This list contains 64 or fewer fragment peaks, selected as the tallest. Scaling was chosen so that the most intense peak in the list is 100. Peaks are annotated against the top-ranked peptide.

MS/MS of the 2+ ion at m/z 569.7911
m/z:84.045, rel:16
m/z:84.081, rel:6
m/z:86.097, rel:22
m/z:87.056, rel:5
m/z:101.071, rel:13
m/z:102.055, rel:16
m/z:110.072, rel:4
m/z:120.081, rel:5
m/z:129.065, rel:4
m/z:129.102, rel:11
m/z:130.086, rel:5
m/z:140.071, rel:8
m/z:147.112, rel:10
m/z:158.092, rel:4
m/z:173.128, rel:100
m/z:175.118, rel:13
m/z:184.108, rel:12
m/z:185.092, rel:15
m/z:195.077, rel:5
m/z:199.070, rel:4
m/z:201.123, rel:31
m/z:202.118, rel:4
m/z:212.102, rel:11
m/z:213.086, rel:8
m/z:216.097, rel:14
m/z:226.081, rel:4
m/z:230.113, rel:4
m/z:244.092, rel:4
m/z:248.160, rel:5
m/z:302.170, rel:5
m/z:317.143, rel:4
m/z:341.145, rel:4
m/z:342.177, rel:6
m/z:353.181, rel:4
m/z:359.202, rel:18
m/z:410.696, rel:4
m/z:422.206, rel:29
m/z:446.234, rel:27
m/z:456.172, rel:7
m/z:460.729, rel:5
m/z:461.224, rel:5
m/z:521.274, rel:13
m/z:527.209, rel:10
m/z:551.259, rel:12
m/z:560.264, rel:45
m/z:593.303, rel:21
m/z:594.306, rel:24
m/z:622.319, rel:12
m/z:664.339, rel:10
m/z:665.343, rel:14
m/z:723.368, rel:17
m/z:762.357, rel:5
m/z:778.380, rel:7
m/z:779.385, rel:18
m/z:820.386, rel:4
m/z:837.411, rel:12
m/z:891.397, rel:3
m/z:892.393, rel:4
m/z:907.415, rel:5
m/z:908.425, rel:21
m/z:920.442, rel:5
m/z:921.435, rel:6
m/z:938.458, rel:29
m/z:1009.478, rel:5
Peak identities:
immonium K-NH3: 84.08
immonium L/I: 86.10
immonium N: 87.06
y1-H2O: 129.10
y1-NH3: 130.09
y1: 147.11
a2: 173.13
b2: 201.12
internal TN: 216.10
y2: 248.16
b3: 302.17
internal TNT: 317.14
y6-H2O(2+): 353.18
y7-NH3(2+): 410.70
y3: 422.21
y8-H2O(2+): 460.73
y8-NH3(2+): 461.22
y4: 521.27
y5: 622.32
y6: 723.37
y7-NH3: 820.39
y7: 837.41
y8-H2O: 920.44
y8-NH3: 921.44
y8: 938.46
Assignment: SITNTTVC(+71.04)TK [strong]
Mods: propionamide on C8 | Bond coverage: 8 of 9 | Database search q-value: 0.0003 | Taxon: Mus musculus | Observed mass: 1137.568 Da | Residues the ladder does not order: S1-I2

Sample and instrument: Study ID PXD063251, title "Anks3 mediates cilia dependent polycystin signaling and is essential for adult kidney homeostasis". The sample analysed here came from Mus musculus. Sample details: strain: Pkd1 flox/flox; Pax8rtTA; TetOCre; material: primary kidney cell culture; extract: anti-Anks3 immunoprecipitate, 75 kDa gel band. Proteins were subjected to digestion with trypsin. Mass spectrometer: Q Exactive Plus.